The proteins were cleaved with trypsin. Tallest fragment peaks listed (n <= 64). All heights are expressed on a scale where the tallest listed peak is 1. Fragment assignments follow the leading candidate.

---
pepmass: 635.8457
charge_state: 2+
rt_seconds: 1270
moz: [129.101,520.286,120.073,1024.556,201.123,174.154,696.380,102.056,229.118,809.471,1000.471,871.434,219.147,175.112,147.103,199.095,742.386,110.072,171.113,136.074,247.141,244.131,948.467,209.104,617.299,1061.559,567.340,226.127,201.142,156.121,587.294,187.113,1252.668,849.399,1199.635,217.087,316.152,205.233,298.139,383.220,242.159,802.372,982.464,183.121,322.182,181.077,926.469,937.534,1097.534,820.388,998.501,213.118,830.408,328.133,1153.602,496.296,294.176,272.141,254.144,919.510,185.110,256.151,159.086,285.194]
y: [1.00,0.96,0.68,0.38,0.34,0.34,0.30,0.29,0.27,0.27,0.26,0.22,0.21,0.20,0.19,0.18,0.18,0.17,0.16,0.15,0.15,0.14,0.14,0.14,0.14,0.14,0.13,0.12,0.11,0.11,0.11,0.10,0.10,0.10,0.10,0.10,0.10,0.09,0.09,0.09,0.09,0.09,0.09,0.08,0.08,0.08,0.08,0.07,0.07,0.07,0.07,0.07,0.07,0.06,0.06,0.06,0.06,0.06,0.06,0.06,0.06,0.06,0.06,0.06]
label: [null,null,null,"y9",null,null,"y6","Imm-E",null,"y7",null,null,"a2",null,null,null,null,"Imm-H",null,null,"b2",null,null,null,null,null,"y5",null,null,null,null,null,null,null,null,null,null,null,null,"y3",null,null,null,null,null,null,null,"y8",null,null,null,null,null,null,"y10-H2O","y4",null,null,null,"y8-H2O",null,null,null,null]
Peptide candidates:
- VFSQLEAIHAR [very high]
PTMs: none | Precursor error: -4.8 ppm | Share of listed intensity explained: 21% | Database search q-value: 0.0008 | Cleavage: one end was not made by the enzyme